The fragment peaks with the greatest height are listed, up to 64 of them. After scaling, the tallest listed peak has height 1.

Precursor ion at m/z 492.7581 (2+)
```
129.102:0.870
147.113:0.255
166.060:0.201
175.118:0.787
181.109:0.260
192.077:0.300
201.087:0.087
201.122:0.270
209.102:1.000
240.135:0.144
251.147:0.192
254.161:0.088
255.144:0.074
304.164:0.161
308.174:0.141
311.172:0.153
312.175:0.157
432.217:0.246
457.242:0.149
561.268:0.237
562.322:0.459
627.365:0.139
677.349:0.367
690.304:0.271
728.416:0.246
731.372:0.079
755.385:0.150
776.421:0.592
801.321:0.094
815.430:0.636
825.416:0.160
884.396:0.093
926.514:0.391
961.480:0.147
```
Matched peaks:
mz,ion
175.12,y1
312.18,y2
562.32,y4
677.35,y5
776.42,y6
457.24,y7 2+
209.10,b2
308.17,b3
181.11,a2
Shortlist: {"AHVDHLHR": "99%"}
Chemical formula: C42H65N17O11 | Theoretical neutral mass: 983.5049 Da | Share of listed intensity explained: 41% | Backbone bonds with an ion: 6 of 7 | Order not shown by the fragments: H5-L6

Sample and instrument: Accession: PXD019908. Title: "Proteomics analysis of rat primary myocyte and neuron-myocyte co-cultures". The biological material was derived from Rattus norvegicus. The study asks how sympathetic neurons affect cardiomyocyte network dynamics and conduction, using neonatal rat cardiomyocyte monocultures and sympathetic stellate neuron–cardiomyocyte co-cultures. Label-free proteomics compared co-cultures with myocyte monocultures. Only the co-culture runs are in this set. Digestion protease: trypsin. Spectra from Q Exactive.